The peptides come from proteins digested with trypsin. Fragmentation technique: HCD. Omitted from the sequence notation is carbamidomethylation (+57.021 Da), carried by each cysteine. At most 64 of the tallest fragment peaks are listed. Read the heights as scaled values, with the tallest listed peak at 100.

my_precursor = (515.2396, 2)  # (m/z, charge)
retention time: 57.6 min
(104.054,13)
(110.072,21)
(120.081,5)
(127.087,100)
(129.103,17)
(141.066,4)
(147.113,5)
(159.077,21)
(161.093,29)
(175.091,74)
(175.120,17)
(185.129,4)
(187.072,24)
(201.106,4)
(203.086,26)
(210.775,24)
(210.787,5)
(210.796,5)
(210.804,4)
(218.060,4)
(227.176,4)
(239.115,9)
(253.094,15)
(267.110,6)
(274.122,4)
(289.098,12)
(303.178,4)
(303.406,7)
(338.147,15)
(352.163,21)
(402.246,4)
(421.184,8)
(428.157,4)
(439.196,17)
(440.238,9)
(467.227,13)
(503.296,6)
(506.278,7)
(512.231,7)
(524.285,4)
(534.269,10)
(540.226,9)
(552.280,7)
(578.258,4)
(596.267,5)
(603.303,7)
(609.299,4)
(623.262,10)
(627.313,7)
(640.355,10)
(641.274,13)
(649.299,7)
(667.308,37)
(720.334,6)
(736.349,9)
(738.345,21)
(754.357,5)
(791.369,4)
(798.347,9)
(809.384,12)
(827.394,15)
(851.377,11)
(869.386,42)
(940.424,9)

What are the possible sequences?
AMAEHTIDAA, 99%

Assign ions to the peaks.
104.054 (imm. M) | 110.072 (imm. H) | 161.093 (y2) | 175.091 (a2) | 203.086 (b2) | 274.122 (b3) | 338.147 (internal AEH) | 439.196 (internal AEHT) | 467.227 (internal HTID) | 512.231 (a5) | 540.226 (b5) | 609.299 (y6-H2O) | 623.262 (b6-H2O) | 627.313 (y6) | 641.274 (b6) | 736.349 (b7-H2O) | 738.345 (y7-H2O) | 754.357 (b7) | 809.384 (y8-H2O) | 827.394 (y8) | 851.377 (b8-H2O) | 869.386 (b8) | 940.424 (b9)